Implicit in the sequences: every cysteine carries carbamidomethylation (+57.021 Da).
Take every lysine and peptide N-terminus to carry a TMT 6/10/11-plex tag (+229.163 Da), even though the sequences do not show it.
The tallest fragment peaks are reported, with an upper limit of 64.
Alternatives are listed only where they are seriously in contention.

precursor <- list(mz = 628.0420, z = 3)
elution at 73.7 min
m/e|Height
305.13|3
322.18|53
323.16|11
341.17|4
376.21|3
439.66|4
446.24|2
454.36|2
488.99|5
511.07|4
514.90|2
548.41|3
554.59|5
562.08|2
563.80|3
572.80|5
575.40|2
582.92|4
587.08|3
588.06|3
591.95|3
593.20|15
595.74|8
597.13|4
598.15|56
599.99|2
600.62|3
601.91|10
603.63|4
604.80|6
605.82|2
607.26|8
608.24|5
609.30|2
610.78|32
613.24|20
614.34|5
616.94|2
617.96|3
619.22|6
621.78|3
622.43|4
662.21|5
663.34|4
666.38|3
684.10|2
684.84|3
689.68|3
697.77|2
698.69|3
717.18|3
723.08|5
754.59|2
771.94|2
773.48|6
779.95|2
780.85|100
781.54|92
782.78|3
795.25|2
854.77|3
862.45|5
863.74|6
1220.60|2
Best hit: TRPPLLISLPQDFR (99%)
Modifications: only the fixed ones
Calculated monoisotopic mass: 1881.1039 Da
Matched intensity: 37%
Bonds covered: 4 of 13
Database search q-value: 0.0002
What each peak is:
322.18 y2
511.07 b7^2+
554.59 b8^2+
593.20 y10-NH3^2+
610.78 b9^2+
662.21 y5
780.85 b12^2+
862.45 y7

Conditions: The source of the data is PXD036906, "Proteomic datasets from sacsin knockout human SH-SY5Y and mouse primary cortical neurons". The sample analysed here came from Mus musculus. The enzyme used for digestion was trypsin. Fragmentation was done with CID. Fragment masses are of low resolution, good to about 0.5 m/z.